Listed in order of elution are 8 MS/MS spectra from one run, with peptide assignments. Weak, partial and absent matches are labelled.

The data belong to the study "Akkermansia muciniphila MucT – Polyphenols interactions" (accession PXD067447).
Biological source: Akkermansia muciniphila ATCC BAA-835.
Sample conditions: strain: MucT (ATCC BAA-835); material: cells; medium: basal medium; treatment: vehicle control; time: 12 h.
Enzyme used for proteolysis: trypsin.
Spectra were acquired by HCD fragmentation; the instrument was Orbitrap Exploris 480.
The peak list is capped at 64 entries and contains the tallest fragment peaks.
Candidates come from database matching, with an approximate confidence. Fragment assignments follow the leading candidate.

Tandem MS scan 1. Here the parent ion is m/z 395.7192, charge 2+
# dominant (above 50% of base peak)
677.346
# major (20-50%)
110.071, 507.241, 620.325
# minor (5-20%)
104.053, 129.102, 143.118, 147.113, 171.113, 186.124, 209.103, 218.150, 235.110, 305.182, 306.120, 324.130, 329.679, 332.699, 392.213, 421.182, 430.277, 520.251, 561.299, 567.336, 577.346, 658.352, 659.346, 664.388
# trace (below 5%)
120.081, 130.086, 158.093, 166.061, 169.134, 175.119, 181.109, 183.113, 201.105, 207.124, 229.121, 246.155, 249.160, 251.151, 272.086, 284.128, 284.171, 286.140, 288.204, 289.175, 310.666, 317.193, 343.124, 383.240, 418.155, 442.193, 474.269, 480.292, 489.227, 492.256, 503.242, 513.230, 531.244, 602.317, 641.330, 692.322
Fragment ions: 129.102 = y(1)-H2O+ | 130.086 = y(1)-NH3+ | 143.118 = a(2)+ | 147.113 = y(1)+ | 171.113 = b(2)+ | 218.150 = y(2)+ | 286.140 = internal GID | 305.182 = y(3)+ | 310.666 = y(6)++ | 392.213 = y(4)+ | 489.227 = y(5)-H2O+ | 507.241 = y(5)+ | 602.317 = y(6)-H2O+ | 620.325 = y(6)+ | 677.346 = y(7)+
Peptide matches:
1. LGIDSSAK [0.99]
Error: +0.8 ppm
Intensity explained: 48%
Bond coverage: 7 of 7
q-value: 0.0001
Residues whose order the peaks leave open: none
Looks chimeric with: HADPVPHLAAR, charge 3, m/z 395.22; its peaks: 175.119 = y(1)+ | 209.103 = b(2)+ | 246.155 = y(2)+ | 317.193 = y(3)+ | 324.130 = b(3)+ | 421.182 = b(4)+ | 430.277 = y(4)+ | 520.251 = b(5)+ | 567.336 = y(5)+ | 664.388 = y(6)+

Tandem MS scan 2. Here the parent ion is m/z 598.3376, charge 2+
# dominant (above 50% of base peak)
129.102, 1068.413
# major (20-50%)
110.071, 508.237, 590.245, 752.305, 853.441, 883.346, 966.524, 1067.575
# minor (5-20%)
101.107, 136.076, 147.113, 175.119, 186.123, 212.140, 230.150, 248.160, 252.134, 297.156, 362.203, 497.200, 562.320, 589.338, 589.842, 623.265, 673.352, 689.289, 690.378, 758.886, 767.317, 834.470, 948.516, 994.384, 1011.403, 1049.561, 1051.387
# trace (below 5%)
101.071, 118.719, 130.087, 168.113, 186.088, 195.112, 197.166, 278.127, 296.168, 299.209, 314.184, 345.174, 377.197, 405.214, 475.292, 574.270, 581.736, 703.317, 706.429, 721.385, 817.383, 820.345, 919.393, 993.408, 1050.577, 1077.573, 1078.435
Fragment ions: 101.071 = Imm-Q | 101.107 = a(1)+ | 129.102 = y(1)-H2O+ | 130.087 = y(1)-NH3+ | 136.076 = Imm-Y | 147.113 = y(1)+ | 212.140 = b(2)-H2O+ | 230.150 = b(2)+ | 248.160 = y(2)+ | 345.174 = y(3)-NH3+ | 362.203 = y(3)+ | 405.214 = internal LYQ | 475.292 = y(4)+ | 562.320 = y(5)+ | 589.338 = p-H2O++ | 589.842 = p-H2O++ isotope | 673.352 = y(6)-NH3+ | 690.378 = y(6)+ | 721.385 = b(6)+ | 834.470 = b(7)+ | 853.441 = y(7)+ | 948.516 = b(8)+ | 966.524 = y(8)+ | 1049.561 = b(9)+ | 1067.575 = y(9)+
Peptide matches:
1. KTLYQSINTK [0.99]
Error: -0.2 ppm
Intensity explained: 46%
Bond coverage: 9 of 9
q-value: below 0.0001
Residues whose order the peaks leave open: none
Looks chimeric with: KGQMEDMVCR, charge 2, m/z 598.77; its peaks: 175.119 = y(1)+ | 186.123 = b(2)+ | 278.127 = y(2)+ | 314.184 = b(3)+ | 377.197 = y(3)+ | 508.237 = y(4)+ | 623.265 = y(5)+ | 689.289 = b(6)+ | 752.305 = y(6)+ | 883.346 = y(7)+ | 1011.403 = y(8)+

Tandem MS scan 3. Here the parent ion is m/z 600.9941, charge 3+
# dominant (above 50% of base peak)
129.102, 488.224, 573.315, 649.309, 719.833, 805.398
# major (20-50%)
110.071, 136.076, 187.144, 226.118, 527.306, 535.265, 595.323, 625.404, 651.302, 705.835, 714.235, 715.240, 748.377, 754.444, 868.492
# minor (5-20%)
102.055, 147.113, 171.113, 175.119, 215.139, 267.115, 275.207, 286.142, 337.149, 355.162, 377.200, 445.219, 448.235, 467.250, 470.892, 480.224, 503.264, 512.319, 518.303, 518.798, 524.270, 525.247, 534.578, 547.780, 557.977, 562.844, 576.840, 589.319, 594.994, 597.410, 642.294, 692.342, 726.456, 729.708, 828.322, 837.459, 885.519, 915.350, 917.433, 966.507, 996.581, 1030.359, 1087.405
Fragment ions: 102.055 = a(1)+ | 175.119 = y(1)+ | 377.200 = y(3)+ | 448.235 = y(4)+ | 467.250 = y(9)++ | 512.319 = b(4)+ | 518.303 = b(9)-H2O++ | 518.798 = b(9)-NH3++ | 524.270 = y(10)++ | 527.306 = b(9)++ | 535.265 = y(5)+ | 576.840 = b(10)++ | 594.994 = p-H2O+++ | 595.323 = p-NH3+++ | 597.410 = a(5)+ | 625.404 = b(5)+ | 649.309 = y(6)+ | 726.456 = a(6)+ | 748.377 = y(7)+ | 754.444 = b(6)+ | 805.398 = y(8)+ | 868.492 = b(7)+ | 996.581 = b(8)+
Peptide matches:
1. ERLLLENKGVNSAAMR [0.90]
Error: -4.0 ppm
Intensity explained: 43%
Bond coverage: 11 of 15
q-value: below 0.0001
Residues whose order the peaks leave open: E1-L4, A14-M15

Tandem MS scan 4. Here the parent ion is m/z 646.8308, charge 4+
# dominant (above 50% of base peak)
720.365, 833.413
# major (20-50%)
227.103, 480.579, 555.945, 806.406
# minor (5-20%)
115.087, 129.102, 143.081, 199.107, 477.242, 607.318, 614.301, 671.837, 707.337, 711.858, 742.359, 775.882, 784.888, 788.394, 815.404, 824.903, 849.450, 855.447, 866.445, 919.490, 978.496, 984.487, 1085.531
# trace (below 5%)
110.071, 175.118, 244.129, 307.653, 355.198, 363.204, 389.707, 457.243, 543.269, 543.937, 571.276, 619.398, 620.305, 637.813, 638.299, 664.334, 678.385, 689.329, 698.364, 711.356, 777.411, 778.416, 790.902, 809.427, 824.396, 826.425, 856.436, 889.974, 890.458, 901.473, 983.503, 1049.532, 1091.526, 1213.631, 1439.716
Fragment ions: 110.071 = Imm-H | 175.118 = y(1)+ | 698.364 = b(7)+ | 777.411 = b(8)-H2O+ | 809.427 = y(22)+++ | 815.404 = y(14)-H2O++ | 824.396 = y(14)++ | 824.903 = y(14)++ isotope | 866.445 = b(9)+ | 919.490 = b(10)-H2O+ | 1049.532 = y(19)-NH3++ | 1213.631 = y(22)++
Peptide matches:
1. ASTPLDLPAAGYEIHHGVTRHEGR [0.60]

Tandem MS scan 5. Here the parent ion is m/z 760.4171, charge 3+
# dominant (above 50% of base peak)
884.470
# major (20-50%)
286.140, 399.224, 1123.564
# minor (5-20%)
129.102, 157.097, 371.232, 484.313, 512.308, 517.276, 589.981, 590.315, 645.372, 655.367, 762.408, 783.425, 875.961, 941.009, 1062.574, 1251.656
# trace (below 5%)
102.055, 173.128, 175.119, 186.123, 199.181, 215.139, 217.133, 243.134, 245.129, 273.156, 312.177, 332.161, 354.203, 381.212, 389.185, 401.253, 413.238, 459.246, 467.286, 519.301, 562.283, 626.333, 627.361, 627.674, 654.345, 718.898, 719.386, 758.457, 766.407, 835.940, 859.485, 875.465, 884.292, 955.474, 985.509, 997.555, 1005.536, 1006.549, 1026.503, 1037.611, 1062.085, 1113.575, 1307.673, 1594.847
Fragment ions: 102.055 = Imm-E | 129.102 = a(2)+ | 157.097 = b(2)+ | 175.119 = y(1)+ | 186.123 = internal GK | 215.139 = internal EL-CO | 217.133 = internal PF-CO | 243.134 = internal EL | 245.129 = internal PF | 273.156 = internal SGK | 286.140 = b(3)+ | 312.177 = y(2)+ | 332.161 = internal PFS | 371.232 = a(4)+ | 381.212 = b(4)-H2O+ | 399.224 = b(4)+ | 401.253 = internal SGKK | 459.246 = y(3)+ | 484.313 = a(5)+ | 512.308 = b(5)+ | 517.276 = internal PFSGK | 562.283 = y(10)++ | 626.333 = y(11)++ | 627.361 = b(12)++ | 645.372 = internal PFSGKK | 655.367 = y(5)+ | 718.898 = y(13)++ | 762.408 = y(14)++ | 783.425 = y(6)+ | 835.940 = y(15)++ | 875.465 = y(16)-H2O++ | 875.961 = y(16)-NH3++ | 884.470 = y(16)++ | 941.009 = y(17)++ | 955.474 = y(8)+ | 997.555 = y(18)++ | 1026.503 = y(9)+ | 1123.564 = y(10)+ | 1251.656 = y(11)+
Peptide matches:
1. GVELIPFSGKKPAGDQPVFHR [0.50]
2. GVELLPFSGKKPAGDQPVFHR [0.50]
The sequence fits with Ile and with Leu.

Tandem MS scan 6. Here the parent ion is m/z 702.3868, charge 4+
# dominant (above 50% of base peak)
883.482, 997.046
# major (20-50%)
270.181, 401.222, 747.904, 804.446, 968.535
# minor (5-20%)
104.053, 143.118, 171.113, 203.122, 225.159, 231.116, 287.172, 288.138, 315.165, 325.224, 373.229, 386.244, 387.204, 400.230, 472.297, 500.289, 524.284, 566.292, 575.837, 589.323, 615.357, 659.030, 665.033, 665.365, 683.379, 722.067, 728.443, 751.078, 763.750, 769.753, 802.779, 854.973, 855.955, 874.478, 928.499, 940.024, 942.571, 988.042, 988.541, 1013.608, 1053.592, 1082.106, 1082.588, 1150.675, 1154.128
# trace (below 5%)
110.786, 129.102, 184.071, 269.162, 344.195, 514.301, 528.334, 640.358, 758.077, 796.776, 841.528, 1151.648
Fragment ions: 104.053 = Imm-M | 143.118 = a(2)+ | 171.113 = b(2)+ | 203.122 = internal VM-CO | 231.116 = internal VM | 270.181 = b(3)+ | 288.138 = internal GVM | 315.165 = internal GSGI | 373.229 = a(4)+ | 387.204 = internal GVMV | 400.230 = y(4)+ | 401.222 = b(4)+ | 472.297 = a(5)+ | 500.289 = b(5)+ | 575.837 = y(11)++ | 589.323 = y(17)+++ | 615.357 = y(6)+ | 665.033 = y(20)+++ | 665.365 = y(20)+++ isotope | 683.379 = y(13)++ | 728.443 = y(7)+ | 747.904 = y(14)++ | 769.753 = y(24)+++ | 802.779 = y(25)+++ | 804.446 = y(15)++ | 841.528 = y(8)+ | 854.973 = y(16)++ | 874.478 = y(17)-H2O++ | 883.482 = y(17)++ | 928.499 = b(11)+ | 940.024 = y(18)++ | 942.571 = y(9)+ | 968.535 = y(19)++ | 988.042 = y(20)-H2O++ | 988.541 = y(20)-NH3++ | 997.046 = y(20)++ | 1013.608 = y(10)+ | 1053.592 = y(21)++ | 1082.106 = y(22)++ | 1150.675 = y(11)+ | 1154.128 = y(24)++
Peptide matches:
1. IGVMVGSGIGGLGTLESQHATLLSKGPAR [0.99]
Error: +0.4 ppm
Intensity explained: 82%
Bond coverage: 21 of 28
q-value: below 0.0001
Residues whose order the peaks leave open: I1-G2, G6-S7, S17-Q18, S24-K25, G26-R29

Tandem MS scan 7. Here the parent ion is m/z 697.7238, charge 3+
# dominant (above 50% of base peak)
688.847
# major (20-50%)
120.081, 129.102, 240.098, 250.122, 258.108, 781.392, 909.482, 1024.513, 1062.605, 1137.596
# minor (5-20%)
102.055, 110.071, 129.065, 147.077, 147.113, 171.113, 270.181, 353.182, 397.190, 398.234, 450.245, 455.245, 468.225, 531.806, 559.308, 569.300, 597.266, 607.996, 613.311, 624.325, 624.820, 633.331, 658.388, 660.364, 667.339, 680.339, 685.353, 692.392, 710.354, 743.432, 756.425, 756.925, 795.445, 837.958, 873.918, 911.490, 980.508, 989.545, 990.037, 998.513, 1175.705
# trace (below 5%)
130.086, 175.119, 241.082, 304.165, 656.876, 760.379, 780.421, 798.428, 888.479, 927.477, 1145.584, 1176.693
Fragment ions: 102.055 = Imm-E | 110.071 = Imm-H | 120.081 = Imm-F | 171.113 = b(2)+ | 175.119 = y(1)+ | 270.181 = b(3)+ | 304.165 = y(2)+ | 531.806 = y(10)++ | 607.996 = y(17)+++ | 656.876 = y(12)++ | 658.388 = y(6)+ | 692.392 = y(13)++ | 756.425 = y(15)++ | 756.925 = y(15)++ isotope | 795.445 = y(7)+ | 837.958 = b(17)++ | 911.490 = y(17)++ | 989.545 = y(19)++ | 1062.605 = y(10)+
Peptide matches:
1. IGVFYGAAHLPGLHGALLER [0.99]
Error: +3.4 ppm
Intensity explained: 29%
Bond coverage: 12 of 19
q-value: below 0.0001
Residues whose order the peaks leave open: F4-Y5, G6-A7, H9-L10, P11-L13, G15-L17

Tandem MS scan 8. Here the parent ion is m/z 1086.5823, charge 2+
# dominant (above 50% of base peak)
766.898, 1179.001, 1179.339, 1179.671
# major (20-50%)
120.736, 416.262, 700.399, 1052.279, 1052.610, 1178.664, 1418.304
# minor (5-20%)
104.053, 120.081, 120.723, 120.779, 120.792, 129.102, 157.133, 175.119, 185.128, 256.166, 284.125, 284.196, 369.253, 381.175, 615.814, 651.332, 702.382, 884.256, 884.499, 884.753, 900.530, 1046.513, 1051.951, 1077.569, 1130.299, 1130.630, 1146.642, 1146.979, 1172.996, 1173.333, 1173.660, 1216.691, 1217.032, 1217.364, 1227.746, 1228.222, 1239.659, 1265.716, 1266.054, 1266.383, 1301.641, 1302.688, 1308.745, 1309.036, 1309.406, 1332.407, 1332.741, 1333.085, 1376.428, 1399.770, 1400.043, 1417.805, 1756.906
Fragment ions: 104.053 = Imm-M | 120.081 = Imm-F | 175.119 = y(1)+ | 256.166 = b(3)+ | 369.253 = b(4)+ | 416.262 = y(4)+ | 702.382 = y(12)++ | 766.898 = y(13)++ | 1077.569 = p-H2O++ | 1239.659 = y(11)-NH3+ | 1756.906 = b(16)+
Peptide matches:
1. AALIVGDEFPVMELRDLGAR [0.90]
Error: +4.2 ppm
Intensity explained: 17%
Bond coverage: 6 of 19
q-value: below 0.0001
Residues whose order the peaks leave open: A1-L3, V5-D7, F9-D16, L17-A19